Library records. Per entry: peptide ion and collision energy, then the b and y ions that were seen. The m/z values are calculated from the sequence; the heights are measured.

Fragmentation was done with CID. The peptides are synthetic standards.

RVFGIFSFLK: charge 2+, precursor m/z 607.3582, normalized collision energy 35
<256.177, 2> b2+
<260.197, 18> y2+
<360.713, 1> b6++
<377.729, 1> y6++
<403.245, 5> b3+
<404.229, 8> b7++
<407.265, 11> y3+
<460.267, 6> b4+
<477.763, 3> b8++
<479.773, 3> y8++
<494.297, 16> y4+
<529.308, 11> y9++
<534.305, 3> b9++
<573.351, 28> b5+
<641.366, 16> y5+
<720.419, 29> b6+
<754.450, 2> y6+
<807.451, 42> b7+
<811.471, 4> y7+
<954.520, 100> b8+
<958.540, 5> y8+
<1057.608, 9> y9+
<1067.604, 93> b9+

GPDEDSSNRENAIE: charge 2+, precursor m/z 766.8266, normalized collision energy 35
<261.145, 5> y2+
<270.108, 4> b3+
<399.151, 6> b4+
<446.225, 2> y4+
<514.178, 14> b5+
<544.218, 4> b10++
<567.755, 3> y10++
<575.267, 4> y5+
<601.210, 13> b6+
<632.276, 4> y11++
<636.758, 56> b12++
<688.242, 2> b7+
<689.789, 2> y12++
<693.300, 100> b13++
<731.368, 11> y6+
<738.316, 4> y13++
<802.285, 2> b8+
<845.411, 5> y7+
<932.443, 9> y8+
<958.386, 10> b9+
<1019.475, 22> y9+
<1087.429, 13> b10+
<1134.502, 12> y10+
<1201.472, 12> b11+
<1263.545, 5> y11+
<1272.509, 28> b12+
<1378.572, 2> y12+
<1385.593, 2> b13+

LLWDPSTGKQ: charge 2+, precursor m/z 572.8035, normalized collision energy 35
<227.175, 32> b2+
<275.171, 2> y2+
<309.166, 2> y6++
<332.193, 5> y3+
<413.255, 14> b3+
<433.241, 5> y4+
<459.719, 75> y8++
<499.769, 5> b9++
<516.261, 9> y9++
<520.273, 4> y5+
<528.282, 56> b4+
<617.325, 95> y6+
<712.366, 5> b6+
<732.352, 47> y7+
<813.414, 5> b7+
<870.436, 4> b8+
<918.432, 100> y8+
<998.531, 26> b9+

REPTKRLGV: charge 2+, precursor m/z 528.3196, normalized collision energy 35
<286.151, 38> b2+
<286.698, 4> y5++
<384.727, 31> b6++
<385.748, 19> y7++
<441.269, 23> b7++
<444.293, 12> y4+
<450.269, 23> y8++
<469.780, 62> b8++
<484.251, 19> b4+
<572.388, 8> y5+
<612.346, 12> b5+
<770.488, 100> y7+
<881.532, 12> b7+
<899.531, 31> y8+

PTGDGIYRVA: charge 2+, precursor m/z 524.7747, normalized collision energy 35
<189.123, 2> y2+
<199.108, 23> b2+
<256.129, 5> b3+
<345.224, 8> y3+
<371.156, 78> b4+
<397.214, 1> y7++
<425.725, 4> y8++
<428.178, 4> b5+
<430.717, 20> b8++
<476.248, 6> y9++
<480.251, 41> b9++
<508.288, 35> y4+
<541.262, 7> b6+
<621.372, 9> y5+
<678.393, 100> y6+
<704.325, 2> b7+
<793.420, 17> y7+
<850.442, 82> y8+
<860.426, 5> b8+
<951.489, 23> y9+

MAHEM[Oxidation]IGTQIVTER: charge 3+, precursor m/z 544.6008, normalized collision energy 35
<175.119, 2> y1+
<252.642, 5> y4++
<304.162, 7> y2+
<309.184, 5> y5++
<340.144, 2> b3+
<365.157, 2> b6++
<373.214, 6> y6++
<393.667, 5> b7++
<405.209, 40> y3+
<423.738, 5> y7++
<444.191, 13> b8++
<452.248, 5> y8++
<469.186, 2> b4+
<504.278, 100> y4+
<508.790, 35> y9++
<564.762, 55> b10++
<582.308, 3> y10++
<614.297, 29> b11++
<616.222, 5> b5+
<617.362, 32> y5+
<646.829, 3> y11++
<664.820, 8> b12++
<715.359, 2> y12++
<729.306, 7> b6+
<745.420, 9> y6+
<750.877, 9> y13++
<786.327, 4> b7+
<846.468, 3> y7+
<887.375, 4> b8+
<903.489, 2> y8+
<1015.434, 8> b9+
<1016.573, 4> y9+
<1128.518, 1> b10+

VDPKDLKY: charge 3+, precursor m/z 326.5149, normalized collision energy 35
<182.081, 7> y1+
<215.103, 33> b2+
<382.221, 100> y6++
<423.260, 2> y3+
<439.735, 8> y7++
<440.250, 3> b4+
<538.287, 8> y4+

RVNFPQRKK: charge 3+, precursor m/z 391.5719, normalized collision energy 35
<128.592, 33> b2++
<147.113, 14> y1+
<275.208, 10> y2+
<307.674, 5> b5++
<328.714, 29> y5++
<370.220, 33> b3+
<371.703, 24> b6++
<431.309, 10> y3+
<449.754, 57> b7++
<459.269, 38> y7++
<513.801, 100> b8++
<517.288, 19> b4+
<559.367, 10> y4+
<656.420, 10> y5+

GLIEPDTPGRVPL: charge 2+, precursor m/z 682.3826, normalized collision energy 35
<229.155, 18> y2+
<284.197, 8> b3+
<328.223, 4> y3+
<413.239, 19> b4+
<476.267, 21> y9++
<484.324, 1> y4+
<510.292, 2> b5+
<518.775, 1> b10++
<541.346, 11> y5+
<568.309, 10> b11++
<597.330, 6> y11++
<616.835, 16> b12++
<625.319, 4> b6+
<638.398, 36> y6+
<653.872, 16> y12++
<726.367, 16> b7+
<739.446, 7> y7+
<854.473, 2> y8+
<951.526, 100> y9+
<1036.542, 8> b10+
<1080.568, 11> y10+
<1135.611, 51> b11+

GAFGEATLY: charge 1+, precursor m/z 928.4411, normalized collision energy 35
<462.198, 2> b5+
<533.235, 8> b6+
<634.283, 18> b7+
<653.314, 2> y6+
<747.367, 100> b8+
<800.383, 7> y7+